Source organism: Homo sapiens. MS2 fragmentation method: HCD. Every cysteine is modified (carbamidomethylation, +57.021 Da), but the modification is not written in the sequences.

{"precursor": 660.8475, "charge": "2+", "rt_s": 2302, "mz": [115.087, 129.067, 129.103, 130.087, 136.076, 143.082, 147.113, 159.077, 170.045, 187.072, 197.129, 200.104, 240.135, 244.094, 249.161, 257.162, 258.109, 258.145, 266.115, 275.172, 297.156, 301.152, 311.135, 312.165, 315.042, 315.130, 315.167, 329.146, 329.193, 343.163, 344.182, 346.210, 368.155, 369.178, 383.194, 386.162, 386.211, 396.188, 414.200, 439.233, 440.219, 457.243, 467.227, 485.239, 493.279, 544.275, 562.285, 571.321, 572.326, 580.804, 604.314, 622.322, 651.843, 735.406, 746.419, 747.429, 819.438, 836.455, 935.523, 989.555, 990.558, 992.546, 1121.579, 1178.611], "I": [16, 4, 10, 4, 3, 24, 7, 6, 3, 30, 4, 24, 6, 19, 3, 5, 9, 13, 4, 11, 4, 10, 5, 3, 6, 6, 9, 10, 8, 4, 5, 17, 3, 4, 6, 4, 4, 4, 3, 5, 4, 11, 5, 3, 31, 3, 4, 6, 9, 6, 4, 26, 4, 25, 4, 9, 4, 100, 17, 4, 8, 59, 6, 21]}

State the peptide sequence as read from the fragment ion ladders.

The precursor ion at m/z 660.8475 carries charge 2+, so its neutral mass is 1319.680 Da.

The y ladder begins at 19.018 (water plus a proton) and is read from the C-terminus:
y1 147.113: +128.095 = K
y2 275.172: +128.059 = Q
y3 346.210: +71.038 = A
y4 493.279: +147.069 = F
y5 622.322: +129.043 = E
y6 735.406: +113.084 = L/I
y7 836.455: +101.049 = T
y8 935.523: +99.068 = V
y9 992.546: +57.023 = G
y10 1121.579: +129.033 = E
y11 1178.611: +57.032 = G
Step from the final y ion to the whole peptide (MH+): 142.08 = possibly A + A

b-ion ladder, read starting at the N-terminus, from a single proton (1.007):
b2 143.082: +142.075 = possibly A + A
b3 200.104: +57.022 = G
b4 329.146: +129.042 = E
b? 485.239: +156.093 = possibly R, or G + V (order not shown)

The steps fix [142.075 Da]GEGVTLEFAQK, where a mass stands for residues that they leave open. Leu and Ile weigh the same, so both are written L.

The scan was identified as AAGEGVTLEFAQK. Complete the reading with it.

142.075 = AA (calculated 142.074)
Calculated mass 1319.672 Da; observed 1319.680 Da.

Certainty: firm
Labelled peaks: a2+ = 115.087, internal-AG = 129.067, y1-H2O+ = 129.103, y1-NH3+ = 130.087, b2+ = 143.082, y1+ = 147.113, internal-GE-CO = 159.077, internal-GE = 187.072, b3+ = 200.104, internal-GEG = 244.094, y2-H2O+ = 257.162, internal-AGE = 258.109, y2-NH3+ = 258.145, y2+ = 275.172, a4+ = 301.152, b4-H2O+ = 311.135, internal-AGEG = 315.130, b4+ = 329.146, internal-GEGV = 343.163, internal-TLE = 344.182, y3+ = 346.210, b5-H2O+ = 368.155, a6+ = 457.243, b6-H2O+ = 467.227, b6+ = 485.239, y4+ = 493.279, y11-H2O++ = 580.804, y5-H2O+ = 604.314, y5+ = 622.322, prec-H2O++ = 651.843, y6+ = 735.406, y7+ = 836.455, y8+ = 935.523, y9+ = 992.546, y10+ = 1121.579, y11+ = 1178.611